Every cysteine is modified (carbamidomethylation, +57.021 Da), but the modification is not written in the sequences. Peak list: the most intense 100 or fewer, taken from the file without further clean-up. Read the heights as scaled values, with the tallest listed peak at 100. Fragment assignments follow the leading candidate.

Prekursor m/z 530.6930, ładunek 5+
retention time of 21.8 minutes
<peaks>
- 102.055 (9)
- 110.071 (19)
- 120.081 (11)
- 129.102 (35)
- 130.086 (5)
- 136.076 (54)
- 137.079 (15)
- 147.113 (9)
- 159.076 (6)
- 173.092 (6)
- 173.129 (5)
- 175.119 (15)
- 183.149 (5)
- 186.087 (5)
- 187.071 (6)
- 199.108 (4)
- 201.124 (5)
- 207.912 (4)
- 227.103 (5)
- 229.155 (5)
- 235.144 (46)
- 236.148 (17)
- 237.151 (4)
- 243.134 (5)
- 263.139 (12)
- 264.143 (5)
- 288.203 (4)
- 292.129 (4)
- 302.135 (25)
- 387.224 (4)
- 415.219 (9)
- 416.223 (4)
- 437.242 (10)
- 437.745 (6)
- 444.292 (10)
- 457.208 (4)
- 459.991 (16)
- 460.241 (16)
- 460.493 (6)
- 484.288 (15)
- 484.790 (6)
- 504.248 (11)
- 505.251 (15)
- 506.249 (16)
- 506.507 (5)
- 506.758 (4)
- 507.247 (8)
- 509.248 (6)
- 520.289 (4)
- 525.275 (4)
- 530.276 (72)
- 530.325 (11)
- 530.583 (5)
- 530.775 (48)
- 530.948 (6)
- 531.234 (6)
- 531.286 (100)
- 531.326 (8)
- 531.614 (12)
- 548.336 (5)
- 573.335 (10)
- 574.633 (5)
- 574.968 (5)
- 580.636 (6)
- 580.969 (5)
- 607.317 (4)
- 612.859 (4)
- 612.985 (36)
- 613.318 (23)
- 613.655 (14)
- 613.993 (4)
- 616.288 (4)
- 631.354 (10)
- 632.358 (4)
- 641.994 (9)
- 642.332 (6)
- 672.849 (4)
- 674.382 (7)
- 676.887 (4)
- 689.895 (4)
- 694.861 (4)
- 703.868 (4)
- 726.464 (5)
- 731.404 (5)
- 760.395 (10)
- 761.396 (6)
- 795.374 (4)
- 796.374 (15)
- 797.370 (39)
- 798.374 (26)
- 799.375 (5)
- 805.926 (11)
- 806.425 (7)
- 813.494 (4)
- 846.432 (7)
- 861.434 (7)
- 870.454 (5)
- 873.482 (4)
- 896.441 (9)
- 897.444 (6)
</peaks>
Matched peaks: [(102.055, "immonium E"), (175.119, "y1"), (484.288, "y8²⁺"), (484.790, "y8²⁺ 13C"), (548.336, "y9²⁺"), (580.636, "y14³⁺"), (580.969, "y14³⁺ 13C"), (612.859, "y10²⁺"), (612.985, "y15³⁺"), (613.318, "y15³⁺ 13C"), (613.655, "y15³⁺ 13C2"), (613.993, "y15³⁺ 13C3"), (641.994, "y16³⁺"), (642.332, "y16³⁺ 13C"), (676.887, "y11²⁺"), (726.464, "b7"), (805.926, "y13²⁺"), (806.425, "y13²⁺ 13C"), (813.494, "b8"), (870.454, "y14²⁺")]
Best hit: KRILGSASPEEEQEKPILDRPTR, 99%
Elemental formula: C113H193N35O38; Intensity explained: 17%; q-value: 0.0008

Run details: Derived from Homo sapiens. Experimental condition: material: right atrium biopsy; clinical group: mitral valve regurgitation; fraction: 5. The peptides result from digestion with trypsin. The spectra come from Q Exactive, and fragmentation was by HCD.